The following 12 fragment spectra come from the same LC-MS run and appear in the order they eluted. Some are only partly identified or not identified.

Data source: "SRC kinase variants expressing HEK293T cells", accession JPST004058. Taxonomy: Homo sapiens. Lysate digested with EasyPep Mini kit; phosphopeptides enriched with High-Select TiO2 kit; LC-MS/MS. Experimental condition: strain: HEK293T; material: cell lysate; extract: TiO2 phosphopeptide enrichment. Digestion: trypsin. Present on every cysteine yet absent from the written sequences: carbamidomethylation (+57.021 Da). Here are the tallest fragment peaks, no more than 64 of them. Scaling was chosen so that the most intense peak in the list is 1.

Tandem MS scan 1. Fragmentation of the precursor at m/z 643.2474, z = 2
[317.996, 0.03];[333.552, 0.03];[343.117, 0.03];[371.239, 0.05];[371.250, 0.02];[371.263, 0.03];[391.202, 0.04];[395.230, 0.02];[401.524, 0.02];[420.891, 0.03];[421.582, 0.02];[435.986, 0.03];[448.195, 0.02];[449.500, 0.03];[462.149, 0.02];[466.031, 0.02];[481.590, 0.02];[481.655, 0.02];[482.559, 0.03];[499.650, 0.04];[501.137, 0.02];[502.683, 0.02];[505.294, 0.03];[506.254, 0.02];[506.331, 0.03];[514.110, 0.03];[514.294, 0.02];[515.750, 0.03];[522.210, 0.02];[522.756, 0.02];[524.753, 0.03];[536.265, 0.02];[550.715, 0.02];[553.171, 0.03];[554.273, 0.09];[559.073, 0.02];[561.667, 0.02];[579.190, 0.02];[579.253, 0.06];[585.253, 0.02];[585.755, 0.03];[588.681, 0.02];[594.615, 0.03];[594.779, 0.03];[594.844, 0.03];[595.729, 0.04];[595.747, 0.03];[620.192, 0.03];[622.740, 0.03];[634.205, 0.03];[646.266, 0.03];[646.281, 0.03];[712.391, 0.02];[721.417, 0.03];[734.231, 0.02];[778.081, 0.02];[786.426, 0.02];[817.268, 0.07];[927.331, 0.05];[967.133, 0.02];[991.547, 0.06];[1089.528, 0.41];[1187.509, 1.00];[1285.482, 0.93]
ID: DT[+79.9663]AQGPGGCGTGK (confidence 0.40)
Peak annotations: {"579.253": "y6", "553.171": "b5", "1285.482": "parent"}

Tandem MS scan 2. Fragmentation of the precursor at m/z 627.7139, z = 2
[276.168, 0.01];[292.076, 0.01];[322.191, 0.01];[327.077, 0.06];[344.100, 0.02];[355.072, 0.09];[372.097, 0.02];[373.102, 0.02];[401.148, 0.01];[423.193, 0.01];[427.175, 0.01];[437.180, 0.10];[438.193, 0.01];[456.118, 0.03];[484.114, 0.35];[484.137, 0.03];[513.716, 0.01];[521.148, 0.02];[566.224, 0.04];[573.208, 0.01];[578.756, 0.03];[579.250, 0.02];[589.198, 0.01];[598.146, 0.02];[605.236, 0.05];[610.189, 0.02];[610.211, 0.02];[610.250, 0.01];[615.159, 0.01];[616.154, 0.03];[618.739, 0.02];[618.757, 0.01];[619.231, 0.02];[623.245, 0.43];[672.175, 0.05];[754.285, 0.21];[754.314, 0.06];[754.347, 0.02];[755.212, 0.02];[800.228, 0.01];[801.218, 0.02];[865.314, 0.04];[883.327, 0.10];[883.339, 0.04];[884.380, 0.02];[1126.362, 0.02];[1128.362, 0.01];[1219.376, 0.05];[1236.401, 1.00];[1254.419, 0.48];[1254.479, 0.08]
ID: no peptide assigned

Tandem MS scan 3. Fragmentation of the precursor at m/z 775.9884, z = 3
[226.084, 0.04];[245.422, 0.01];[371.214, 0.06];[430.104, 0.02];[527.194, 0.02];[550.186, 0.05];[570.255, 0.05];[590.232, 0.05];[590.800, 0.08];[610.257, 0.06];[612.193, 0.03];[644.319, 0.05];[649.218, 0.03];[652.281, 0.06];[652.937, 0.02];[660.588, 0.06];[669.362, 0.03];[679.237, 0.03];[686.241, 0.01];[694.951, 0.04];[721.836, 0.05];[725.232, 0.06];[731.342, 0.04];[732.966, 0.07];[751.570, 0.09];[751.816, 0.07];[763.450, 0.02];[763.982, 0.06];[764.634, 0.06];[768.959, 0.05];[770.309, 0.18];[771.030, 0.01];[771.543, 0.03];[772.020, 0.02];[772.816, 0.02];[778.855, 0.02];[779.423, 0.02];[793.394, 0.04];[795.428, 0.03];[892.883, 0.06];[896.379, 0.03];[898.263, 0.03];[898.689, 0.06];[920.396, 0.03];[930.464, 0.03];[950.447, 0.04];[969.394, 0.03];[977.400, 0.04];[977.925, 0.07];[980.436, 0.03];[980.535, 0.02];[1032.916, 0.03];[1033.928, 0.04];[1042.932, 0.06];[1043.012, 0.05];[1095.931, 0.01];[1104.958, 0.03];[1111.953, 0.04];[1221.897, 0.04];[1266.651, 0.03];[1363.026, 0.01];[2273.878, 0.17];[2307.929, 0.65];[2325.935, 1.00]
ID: ENENGEY[+79.9663]TEHLHSASCQIK (confidence 0.85)
Calculated mass: 2324.9369 Da; Precursor error: +2.8 ppm; Organism: Homo sapiens; Residues whose order the peaks leave open: E1-E3, G5-E9, H10-L11, S13-K19
Peak annotations: {"793.394": "y7", "930.464": "y8", "590.800": "y10^2", "920.396": "y15^2", "977.400": "y16^2", "1032.916": "y17-H2O^2", "226.084": "b2-H2O", "898.263": "b7-H2O", "770.309": "parent-NH3^3"}

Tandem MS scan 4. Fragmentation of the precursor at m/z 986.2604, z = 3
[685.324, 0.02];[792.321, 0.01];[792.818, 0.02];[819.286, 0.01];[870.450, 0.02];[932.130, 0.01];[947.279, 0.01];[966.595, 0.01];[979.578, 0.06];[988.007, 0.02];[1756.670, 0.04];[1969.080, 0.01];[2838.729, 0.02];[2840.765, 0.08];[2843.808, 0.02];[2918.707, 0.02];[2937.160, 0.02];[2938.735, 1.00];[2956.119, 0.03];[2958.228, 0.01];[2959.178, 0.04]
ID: no peptide assigned

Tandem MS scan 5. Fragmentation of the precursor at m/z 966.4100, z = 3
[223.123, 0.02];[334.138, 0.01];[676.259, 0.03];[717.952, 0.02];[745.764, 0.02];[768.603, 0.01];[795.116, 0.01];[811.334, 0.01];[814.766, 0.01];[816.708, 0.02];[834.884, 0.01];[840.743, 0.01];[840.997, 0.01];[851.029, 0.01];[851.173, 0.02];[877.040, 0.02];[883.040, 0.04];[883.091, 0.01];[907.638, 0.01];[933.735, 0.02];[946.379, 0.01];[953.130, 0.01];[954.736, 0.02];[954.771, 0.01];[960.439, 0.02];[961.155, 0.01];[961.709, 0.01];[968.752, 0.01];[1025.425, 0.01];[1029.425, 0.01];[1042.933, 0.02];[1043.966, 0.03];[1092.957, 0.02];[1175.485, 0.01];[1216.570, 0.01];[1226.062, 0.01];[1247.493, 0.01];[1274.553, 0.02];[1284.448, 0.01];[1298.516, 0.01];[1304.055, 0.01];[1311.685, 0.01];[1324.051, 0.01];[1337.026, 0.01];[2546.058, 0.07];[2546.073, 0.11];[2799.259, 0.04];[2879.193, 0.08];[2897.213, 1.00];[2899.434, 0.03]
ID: YSTPTYTGGQSESHVQS[+79.9663]ASEDTVTER (confidence 0.15) / YSTPTYTGGQSESHVQSAS[+79.9663]EDTVTER (confidence 0.15) / YSTPTYTGGQSESHVQSASEDT[+79.9663]VTER (confidence 0.10) / YSTPTYTGGQSESHVQSASEDTVT[+79.9663]ER (confidence 0.10)
Peak annotations (best match): {"1092.957": "y20^2", "2546.073": "y23", "1324.051": "y24^2", "883.040": "y24^3", "1043.966": "y20-H3PO4^2", "334.138": "b3-H2O", "933.735": "parent-H3PO4^3", "2897.213": "parent"}

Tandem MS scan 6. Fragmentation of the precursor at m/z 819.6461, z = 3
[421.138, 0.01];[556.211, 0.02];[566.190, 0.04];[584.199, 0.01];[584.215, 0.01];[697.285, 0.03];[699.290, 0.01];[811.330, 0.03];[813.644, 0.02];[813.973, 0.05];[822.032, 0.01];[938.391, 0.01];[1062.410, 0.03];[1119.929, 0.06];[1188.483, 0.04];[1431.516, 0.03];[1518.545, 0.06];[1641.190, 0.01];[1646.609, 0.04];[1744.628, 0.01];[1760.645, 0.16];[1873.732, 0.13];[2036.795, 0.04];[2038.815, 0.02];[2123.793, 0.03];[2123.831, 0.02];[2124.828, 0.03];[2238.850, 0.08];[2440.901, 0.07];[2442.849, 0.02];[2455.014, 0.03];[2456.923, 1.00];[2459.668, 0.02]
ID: SMDSYLNQSY[+79.9663]GMDNHSGGGGGSR (confidence 0.90)
Calculated mass: 2455.9159 Da; Precursor error: +0.3 ppm; Organism: Homo sapiens; Residues whose order the peaks leave open: S1-M2, G11-R23
Peak annotations: {"1188.483": "y13", "1431.516": "y14", "1518.545": "y15", "1646.609": "y16", "1760.645": "y17", "1873.732": "y18", "2036.795": "y19", "2123.831": "y20", "1062.410": "y20^2", "2238.850": "y21", "1119.929": "y21^2", "421.138": "b4", "584.199": "b5", "697.285": "b6", "811.330": "b7", "566.190": "b5-H2O", "556.211": "a5", "813.644": "parent-H2O^3", "813.973": "parent-NH3^3", "2456.923": "parent", "2124.828": "y20 13C"}

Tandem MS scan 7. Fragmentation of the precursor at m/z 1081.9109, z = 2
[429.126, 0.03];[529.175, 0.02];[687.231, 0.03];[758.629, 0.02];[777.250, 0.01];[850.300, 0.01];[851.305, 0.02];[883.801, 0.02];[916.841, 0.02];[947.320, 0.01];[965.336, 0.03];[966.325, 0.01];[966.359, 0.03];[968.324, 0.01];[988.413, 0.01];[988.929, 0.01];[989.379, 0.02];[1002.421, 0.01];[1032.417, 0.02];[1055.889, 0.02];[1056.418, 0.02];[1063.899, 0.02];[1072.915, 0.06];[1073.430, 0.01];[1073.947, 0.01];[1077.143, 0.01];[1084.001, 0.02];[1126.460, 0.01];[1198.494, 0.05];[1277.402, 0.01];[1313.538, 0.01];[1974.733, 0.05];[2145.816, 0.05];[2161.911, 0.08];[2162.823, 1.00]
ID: STPY[+79.9663]SAYDPETY[+79.9663]TGHWK (confidence 0.65) / STPY[+79.9663]SAYDPET[+79.9663]YTGHWK (confidence 0.05) / STPY[+79.9663]SAYDPETYT[+79.9663]GHWK (confidence 0.05) / STPYSAY[+79.9663]DPETY[+79.9663]TGHWK (confidence 0.05)
Organism: Homo sapiens
Peak annotations (best match): {"1198.494": "y9", "1313.538": "y10", "1974.733": "y15", "529.175": "b4", "687.231": "b6", "850.300": "b7", "965.336": "b8", "947.320": "b8-H2O", "1072.915": "parent-H2O^2", "2162.823": "parent", "851.305": "b7 13C"}

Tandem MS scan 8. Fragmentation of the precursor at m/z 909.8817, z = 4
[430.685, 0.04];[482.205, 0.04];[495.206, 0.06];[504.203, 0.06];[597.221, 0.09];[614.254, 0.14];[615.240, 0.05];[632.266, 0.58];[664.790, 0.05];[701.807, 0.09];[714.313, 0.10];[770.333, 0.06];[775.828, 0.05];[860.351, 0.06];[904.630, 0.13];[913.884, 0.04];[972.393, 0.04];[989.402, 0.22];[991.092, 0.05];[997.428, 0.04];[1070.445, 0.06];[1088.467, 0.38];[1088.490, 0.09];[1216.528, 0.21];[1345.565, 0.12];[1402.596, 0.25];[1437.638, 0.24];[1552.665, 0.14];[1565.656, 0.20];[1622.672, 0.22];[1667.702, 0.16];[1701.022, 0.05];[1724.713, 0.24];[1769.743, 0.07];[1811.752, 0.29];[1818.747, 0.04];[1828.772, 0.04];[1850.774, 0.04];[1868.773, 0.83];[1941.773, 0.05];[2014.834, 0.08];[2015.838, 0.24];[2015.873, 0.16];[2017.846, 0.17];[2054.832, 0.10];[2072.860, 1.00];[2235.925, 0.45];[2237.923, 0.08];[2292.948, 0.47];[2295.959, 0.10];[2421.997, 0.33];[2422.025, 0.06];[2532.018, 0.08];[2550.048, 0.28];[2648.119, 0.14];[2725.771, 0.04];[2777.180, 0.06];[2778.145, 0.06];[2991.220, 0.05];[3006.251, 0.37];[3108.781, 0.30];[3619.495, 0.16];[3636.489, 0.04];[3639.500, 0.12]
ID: [-17.0265]-QGSGSSQPM[+15.9949]EVQEGYGFGSGDDPY[+79.9663]SSAEPHVSGVK (confidence 0.90)
Calculated mass: 3635.4672 Da; Precursor error: +8.4 ppm; Organism: Homo sapiens; Residues whose order the peaks leave open: Q1-Q7, P8-M9, E10-V11, P23-K35
Peak annotations: {"1437.638": "y13", "1552.665": "y14", "1667.702": "y15", "1724.713": "y16", "1811.752": "y17", "1868.773": "y18", "2015.838": "y19", "2072.860": "y20", "2235.925": "y21", "2292.948": "y22", "2421.997": "y23", "2550.048": "y24", "2778.145": "y26", "615.240": "b7", "1850.774": "y18-H2O", "2054.832": "y20-H2O", "2532.018": "y24-H2O", "597.221": "b7-H2O", "1818.747": "parent^2", "3636.489": "parent"}

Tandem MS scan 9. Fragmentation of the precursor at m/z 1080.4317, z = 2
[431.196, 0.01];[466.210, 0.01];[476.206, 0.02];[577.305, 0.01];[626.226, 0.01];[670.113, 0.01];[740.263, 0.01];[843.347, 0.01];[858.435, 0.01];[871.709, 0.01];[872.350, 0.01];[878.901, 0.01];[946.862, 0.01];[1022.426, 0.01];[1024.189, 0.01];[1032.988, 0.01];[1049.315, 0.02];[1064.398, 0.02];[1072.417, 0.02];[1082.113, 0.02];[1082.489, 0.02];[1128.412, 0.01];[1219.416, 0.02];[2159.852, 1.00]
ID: not identified

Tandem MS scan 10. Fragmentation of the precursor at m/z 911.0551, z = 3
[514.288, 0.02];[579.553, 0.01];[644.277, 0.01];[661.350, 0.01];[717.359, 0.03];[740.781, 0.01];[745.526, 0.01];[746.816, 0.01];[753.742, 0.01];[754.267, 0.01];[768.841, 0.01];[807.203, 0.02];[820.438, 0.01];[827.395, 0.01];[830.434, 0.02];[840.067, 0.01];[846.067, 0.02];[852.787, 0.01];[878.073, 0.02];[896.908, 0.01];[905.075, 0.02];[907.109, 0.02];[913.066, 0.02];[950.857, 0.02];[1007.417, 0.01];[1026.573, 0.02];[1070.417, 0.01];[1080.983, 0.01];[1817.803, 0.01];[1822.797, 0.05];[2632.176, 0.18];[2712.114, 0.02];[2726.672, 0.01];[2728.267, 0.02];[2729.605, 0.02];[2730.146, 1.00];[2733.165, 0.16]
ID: no confident match

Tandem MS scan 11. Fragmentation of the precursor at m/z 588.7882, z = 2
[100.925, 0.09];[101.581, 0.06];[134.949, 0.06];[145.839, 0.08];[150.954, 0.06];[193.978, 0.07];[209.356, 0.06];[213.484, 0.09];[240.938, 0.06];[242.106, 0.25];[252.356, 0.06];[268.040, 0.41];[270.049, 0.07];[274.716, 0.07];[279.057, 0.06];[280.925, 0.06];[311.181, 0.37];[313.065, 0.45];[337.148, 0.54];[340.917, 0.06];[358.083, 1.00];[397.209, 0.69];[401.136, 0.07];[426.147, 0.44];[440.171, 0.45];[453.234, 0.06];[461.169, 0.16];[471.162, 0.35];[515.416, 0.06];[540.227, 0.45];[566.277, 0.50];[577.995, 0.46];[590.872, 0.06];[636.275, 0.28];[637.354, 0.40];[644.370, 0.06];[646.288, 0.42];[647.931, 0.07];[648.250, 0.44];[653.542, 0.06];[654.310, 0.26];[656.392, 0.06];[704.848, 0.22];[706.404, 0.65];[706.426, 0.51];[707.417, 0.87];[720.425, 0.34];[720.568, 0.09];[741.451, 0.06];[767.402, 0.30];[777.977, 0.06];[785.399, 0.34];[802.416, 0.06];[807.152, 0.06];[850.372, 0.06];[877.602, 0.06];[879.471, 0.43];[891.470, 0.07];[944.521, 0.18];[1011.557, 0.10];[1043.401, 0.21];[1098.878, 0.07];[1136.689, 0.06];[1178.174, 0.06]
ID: no reliable match

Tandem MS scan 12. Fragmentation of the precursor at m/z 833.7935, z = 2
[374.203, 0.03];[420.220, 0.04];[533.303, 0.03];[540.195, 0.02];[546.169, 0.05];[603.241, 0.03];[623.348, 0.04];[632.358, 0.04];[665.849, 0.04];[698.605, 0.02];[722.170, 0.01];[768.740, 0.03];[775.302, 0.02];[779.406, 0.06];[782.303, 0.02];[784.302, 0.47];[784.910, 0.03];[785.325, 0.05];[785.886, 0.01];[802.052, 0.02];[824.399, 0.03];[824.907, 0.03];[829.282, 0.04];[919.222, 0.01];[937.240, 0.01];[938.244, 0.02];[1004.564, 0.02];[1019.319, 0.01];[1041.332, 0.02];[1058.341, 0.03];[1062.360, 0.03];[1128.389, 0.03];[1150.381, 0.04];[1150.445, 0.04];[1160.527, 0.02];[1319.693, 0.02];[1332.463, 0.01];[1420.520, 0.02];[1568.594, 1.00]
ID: not identified